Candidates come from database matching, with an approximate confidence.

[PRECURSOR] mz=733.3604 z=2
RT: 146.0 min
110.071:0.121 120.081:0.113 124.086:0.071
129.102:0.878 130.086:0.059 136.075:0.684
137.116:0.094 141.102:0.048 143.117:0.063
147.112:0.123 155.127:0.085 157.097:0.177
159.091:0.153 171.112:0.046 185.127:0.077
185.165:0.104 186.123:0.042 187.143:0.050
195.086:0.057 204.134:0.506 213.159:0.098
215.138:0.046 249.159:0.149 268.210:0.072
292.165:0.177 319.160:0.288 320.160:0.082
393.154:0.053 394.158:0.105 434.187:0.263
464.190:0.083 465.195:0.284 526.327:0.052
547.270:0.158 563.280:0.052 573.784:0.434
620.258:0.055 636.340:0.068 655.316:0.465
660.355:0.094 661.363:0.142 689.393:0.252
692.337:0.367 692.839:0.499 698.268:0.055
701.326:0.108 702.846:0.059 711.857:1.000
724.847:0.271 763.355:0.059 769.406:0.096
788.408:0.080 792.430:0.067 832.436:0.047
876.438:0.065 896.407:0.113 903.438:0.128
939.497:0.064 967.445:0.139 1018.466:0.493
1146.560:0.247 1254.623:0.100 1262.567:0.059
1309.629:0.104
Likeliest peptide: [Carbamyl]-LYKDDQLLDDGK, 0.99
Calculated monoisotopic mass: 1464.7096 Da; Precursor mass error: -2.3 ppm; Backbone bonds with an ion: 11 of 11; Source protein: Elongin-B (ELOB, Q15370); Observed mass: 1464.706 Da; Stretches of unproven order: none
Explained peaks:
- 129.10: a1
- 130.09: y1-NH3
- 136.08: imm Y
- 147.11: y1
- 157.10: b1
- 186.12: y2-H2O
- 204.13: y2
- 292.17: a2
- 319.16: y3
- 320.16: b2
- 434.19: y4
- 547.27: y5
- 563.28: b4
- 573.78: y10²⁺
- 655.32: y11²⁺
- 660.36: y6
- 724.85: precursor-NH3²⁺
- 788.41: y7
- 903.44: y8
- 1018.47: y9
- 1146.56: y10
- 1309.63: y11

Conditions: The sample originates from Homo sapiens. Recorded for this sample: material: cells; strain: 143B.TK- and its rho0 derivative (mixed); method: SILAC labelling, Q Exactive; silac mix: rho0 cells versus parental 143B.TK- cells; fraction: pH 8. Proteolytic enzyme: trypsin. Tandem mass spectra were obtained by HCD.